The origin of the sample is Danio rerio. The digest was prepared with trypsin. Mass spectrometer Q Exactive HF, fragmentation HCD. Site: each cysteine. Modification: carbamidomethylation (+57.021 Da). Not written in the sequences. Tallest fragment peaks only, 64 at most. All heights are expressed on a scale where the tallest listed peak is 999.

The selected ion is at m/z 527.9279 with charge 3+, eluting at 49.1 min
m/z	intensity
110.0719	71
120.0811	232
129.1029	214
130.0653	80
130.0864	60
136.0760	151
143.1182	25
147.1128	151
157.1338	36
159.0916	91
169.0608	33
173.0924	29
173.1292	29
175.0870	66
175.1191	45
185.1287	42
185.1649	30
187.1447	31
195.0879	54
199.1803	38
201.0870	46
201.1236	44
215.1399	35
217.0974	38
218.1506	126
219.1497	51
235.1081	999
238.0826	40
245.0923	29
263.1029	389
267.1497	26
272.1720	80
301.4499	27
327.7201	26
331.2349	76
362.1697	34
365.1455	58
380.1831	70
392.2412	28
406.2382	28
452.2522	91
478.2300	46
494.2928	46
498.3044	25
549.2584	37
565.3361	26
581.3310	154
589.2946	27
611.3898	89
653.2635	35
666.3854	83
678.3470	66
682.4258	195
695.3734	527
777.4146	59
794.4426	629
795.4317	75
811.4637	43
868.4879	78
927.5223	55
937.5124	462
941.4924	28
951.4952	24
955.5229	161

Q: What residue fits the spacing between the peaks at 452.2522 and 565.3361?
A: Measured gap 113.0839 versus residue mass 113.0841: a match to leucine or isoleucine (L/I).

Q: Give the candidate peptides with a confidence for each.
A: GHKDYWETISFAK - 99%

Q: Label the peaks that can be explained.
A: 110.0719 -> imm. H; 120.0811 -> imm. F; 129.1029 -> y1-H2O; 130.0864 -> y1-NH3; 136.0760 -> imm. Y; 147.1128 -> y1; 159.0916 -> imm. W; 195.0879 -> b2; 201.1236 -> y2-NH3; 218.1506 -> y2; 452.2522 -> y4; 565.3361 -> y5; 666.3854 -> y6; 777.4146 -> y7-H2O; 795.4317 -> y7

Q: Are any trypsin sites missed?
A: 1 (after K3).

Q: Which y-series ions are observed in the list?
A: y1, y2, y4, y5, y6 and y7.

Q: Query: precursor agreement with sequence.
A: By calculation the m/z is 527.9281, which means an error of -0.3 ppm.

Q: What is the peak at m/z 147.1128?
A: The peak at m/z 147.1128 belongs to y1, i.e. the last residue (K), charge 1+.